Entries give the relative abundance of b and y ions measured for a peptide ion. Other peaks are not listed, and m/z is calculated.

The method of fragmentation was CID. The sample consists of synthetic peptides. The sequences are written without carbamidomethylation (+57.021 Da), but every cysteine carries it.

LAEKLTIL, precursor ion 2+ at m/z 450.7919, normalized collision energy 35
132.102	0.13 <y1>
185.128	0.31 <b2>
245.186	0.13 <y2>
314.171	0.06 <b3>
328.703	0.02 <b6^2>
346.234	0.03 <y3>
385.245	0.17 <b7^2>
394.250	0.03 <y7^2>
442.266	0.14 <b4>
459.318	0.01 <y4>
555.350	0.07 <b5>
587.413	0.12 <y5>
656.398	0.28 <b6>
716.455	0.89 <y6>
769.482	1.00 <b7>
787.492	0.16 <y7>

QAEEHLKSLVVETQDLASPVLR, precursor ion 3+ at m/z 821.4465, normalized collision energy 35
242.666	0.03 <y4^2>
286.182	0.01 <y5^2>
288.203	0.06 <y2>
354.669	0.01 <b6^2>
378.242	0.01 <y7^2>
387.271	0.03 <y3>
458.188	0.05 <b4>
462.233	0.17 <b8^2>
484.324	0.85 <y4>
499.785	0.03 <y9^2>
518.775	0.02 <b9^2>
550.309	0.09 <y10^2>
568.309	0.09 <b10^2>
571.356	0.99 <y5>
595.247	0.07 <b5>
614.830	0.08 <y11^2>
617.843	0.07 <b11^2>
642.393	0.98 <y6>
664.364	0.09 <y12^2>
682.364	0.29 <b12^2>
708.331	0.15 <b6>
713.899	0.11 <y13^2>
732.888	0.14 <b13^2>
755.477	0.43 <y7>
770.441	0.11 <y14^2>
796.918	0.48 <b14^2>
813.957	0.08 <y15^2>
836.426	0.06 <b7>
854.431	0.32 <b15^2>
870.504	0.41 <y8>
878.004	0.10 <y16^2>
910.973	0.60 <b16^2>
923.458	0.07 <b8>
934.546	0.16 <y17^2>
946.492	1.00 <b17^2>
990.008	0.89 <b18^2>
998.563	0.23 <y9>
1003.076	0.08 <y18^2>
1036.542	0.09 <b9>
1038.534	0.06 <b19^2>
1067.597	0.07 <y19^2>
1088.068	0.09 <b20^2>
1099.611	0.26 <y10>
1132.118	0.14 <y20^2>
1135.611	0.17 <b10>
1144.610	0.23 <b21^2>
1167.637	0.05 <y21^2>
1228.653	0.20 <y11>
1234.679	0.09 <b11>
1327.722	0.09 <y12>
1363.722	0.03 <b12>
1426.790	0.02 <y13>

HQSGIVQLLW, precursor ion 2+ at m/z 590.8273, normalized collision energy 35
205.097	0.19 <y1>
318.181	0.11 <y2>
431.265	0.06 <y3>
432.240	0.32 <b8^2>
488.782	1.00 <b9^2>
523.262	0.07 <b5>
559.324	0.12 <y4>
622.331	0.10 <b6>
658.392	0.05 <y5>
750.389	0.08 <b7>
863.473	0.20 <b8>
976.557	0.49 <b9>

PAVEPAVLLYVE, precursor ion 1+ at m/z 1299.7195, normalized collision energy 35
397.208	0.05 <b4>
494.261	0.09 <b5>
565.298	0.06 <b6>
636.360	0.03 <y5>
664.366	0.16 <b7>
777.451	0.30 <b8>
890.535	0.50 <b9>
903.519	0.18 <y8>
1032.561	0.02 <y9>
1053.598	1.00 <b10>
1152.666	0.89 <b11>

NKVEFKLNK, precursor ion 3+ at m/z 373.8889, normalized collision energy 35
147.113	0.06 <y1>
171.610	0.14 <b3^2>
243.145	0.07 <b2>
251.671	0.02 <y4^2>
261.156	0.16 <y2>
325.205	1.00 <y5^2>
342.214	0.04 <b3>
389.727	0.03 <y6^2>
430.255	0.03 <b7^2>
439.261	0.45 <y7^2>
471.256	0.28 <b4>
487.277	0.17 <b8^2>
502.335	0.05 <y4>
503.308	0.21 <y8^2>
618.325	0.03 <b5>
649.403	0.04 <y5>

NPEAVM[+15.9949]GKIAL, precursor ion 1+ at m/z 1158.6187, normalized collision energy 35
412.183	0.04 <b4>
444.318	0.01 <y4>
501.340	0.05 <y5>
511.251	0.17 <b5>
648.375	0.11 <y6>
658.286	0.21 <b6>
715.308	0.15 <b7>
747.443	0.09 <y7>
818.480	0.15 <y8>
843.403	0.49 <b8>
947.523	0.11 <y9>
956.487	1.00 <b9>
1027.524	0.96 <b10>
1044.576	0.17 <y10>

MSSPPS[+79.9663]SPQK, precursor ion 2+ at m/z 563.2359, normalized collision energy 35
219.080	0.15 <b2>
306.112	0.14 <b3>
362.157	0.12 <y6^2>
372.224	0.08 <y3>
403.165	0.03 <b4>
410.684	0.59 <y7^2>
454.200	0.82 <y8^2>
497.716	0.06 <y9^2>
500.217	0.03 <b5>
626.255	0.07 <y5>
723.307	0.30 <y6>
820.360	1.00 <y7>
907.392	0.38 <y8>
979.359	0.05 <b9>
994.424	0.17 <y9>

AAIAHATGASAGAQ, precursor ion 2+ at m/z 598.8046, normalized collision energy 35
218.114	0.04 <y2>
256.166	0.07 <b3>
275.135	0.09 <y3>
327.203	0.07 <b4>
346.172	0.09 <y4>
347.188	0.05 <b8^2>
433.204	0.30 <y5>
435.707	0.02 <y10^2>
461.741	0.05 <b11^2>
464.262	0.02 <b5>
471.225	0.05 <y11^2>
490.251	0.21 <b12^2>
504.241	0.07 <y6>
525.770	1.00 <b13^2>
527.767	0.12 <y12^2>
535.299	0.14 <b6>
561.263	0.14 <y7>
563.286	0.18 <y13^2>
636.346	0.18 <b7>
662.310	0.04 <y8>
693.368	0.07 <b8>
733.348	0.04 <y9>
764.405	0.67 <b9>
851.437	0.26 <b10>
870.406	0.04 <y10>
922.474	0.32 <b11>
941.444	0.05 <y11>
979.496	0.14 <b12>
1050.533	0.72 <b13>

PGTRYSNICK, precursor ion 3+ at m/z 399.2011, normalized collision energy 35
147.113	0.04 <y1>
155.081	0.02 <b2>
206.619	0.01 <b4^2>
288.150	0.02 <b5^2>
307.143	0.06 <y2>
331.666	0.02 <b6^2>
388.688	0.08 <b7^2>
420.228	0.04 <y3>
445.230	0.07 <b8^2>
470.737	0.03 <y7^2>
521.261	0.18 <y8^2>
525.245	0.03 <b9^2>
534.270	0.08 <y4>
549.772	1.00 <y9^2>
621.302	0.01 <y5>
776.369	0.06 <b7>
889.453	0.06 <b8>

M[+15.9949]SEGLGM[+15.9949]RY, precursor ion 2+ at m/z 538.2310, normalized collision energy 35
182.081	0.04 <y1>
235.075	0.38 <b2>
328.165	0.02 <y5^2>
338.182	0.25 <y2>
356.676	0.04 <y6^2>
364.117	0.39 <b3>
421.139	0.13 <b4>
447.694	0.52 <b8^2>
464.713	0.04 <y8^2>
485.218	0.20 <y3>
542.239	0.15 <y4>
591.244	0.03 <b6>
655.323	0.18 <y5>
712.345	1.00 <y6>
738.280	0.06 <b7>
841.387	0.40 <y7>
894.381	0.04 <b8>
928.419	0.08 <y8>

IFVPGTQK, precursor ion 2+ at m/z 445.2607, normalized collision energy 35
261.160	0.67 <b2>
315.184	0.10 <y6^2>
360.228	0.39 <b3>
433.241	0.02 <y4>
530.293	1.00 <y5>
629.362	0.72 <y6>
776.430	0.06 <y7>

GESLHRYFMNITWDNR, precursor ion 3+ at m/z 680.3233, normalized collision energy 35
274.103	0.03 <b3>
289.162	0.39 <y2>
340.677	0.05 <b6^2>
346.162	0.02 <y5^2>
387.187	0.03 <b4>
402.704	0.02 <y6^2>
404.189	0.07 <y3>
422.209	0.07 <b7^2>
459.725	0.01 <y7^2>
495.743	0.24 <b8^2>
524.246	0.08 <b5>
525.245	0.09 <y8^2>
561.263	0.23 <b9^2>
590.268	0.36 <y4>
598.779	0.03 <y9^2>
618.285	1.00 <b10^2>
674.827	0.09 <b11^2>
691.316	0.70 <y5>
725.351	0.29 <b12^2>
758.362	0.22 <y11^2>
804.400	0.19 <y6>
818.390	0.15 <b13^2>
826.891	0.44 <y12^2>
843.411	0.03 <b7>
875.904	0.86 <b14^2>
883.433	0.08 <y13^2>
918.443	0.24 <y7>
926.949	0.21 <y14^2>
932.925	0.02 <b15^2>
990.479	0.07 <b8>
991.471	0.04 <y15^2>
1049.483	0.09 <y8>
1121.520	0.05 <b9>
1196.552	0.03 <y9>
1235.563	0.02 <b10>
1348.647	0.02 <b11>

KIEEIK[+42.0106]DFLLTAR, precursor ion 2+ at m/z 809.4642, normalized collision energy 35
242.186	0.02 <b2>
246.156	0.03 <y2>
347.204	0.17 <y3>
371.229	0.07 <b3>
460.288	0.24 <y4>
500.271	0.05 <b4>
503.290	0.01 <y8^2>
559.832	0.02 <y9^2>
573.372	0.19 <y5>
613.356	0.14 <b5>
688.875	0.01 <y11^2>
720.440	0.71 <y6>
745.417	0.06 <y12^2>
783.461	0.17 <b6>
835.467	0.63 <y7>
898.488	0.44 <b7>
1005.573	1.00 <y8>
1045.556	0.09 <b8>
1118.657	0.49 <y9>
1158.641	0.19 <b9>
1247.699	0.44 <y10>
1271.725	0.19 <b10>
1372.772	0.06 <b11>
1376.742	0.67 <y11>
1443.809	0.05 <b12>
1489.826	0.23 <y12>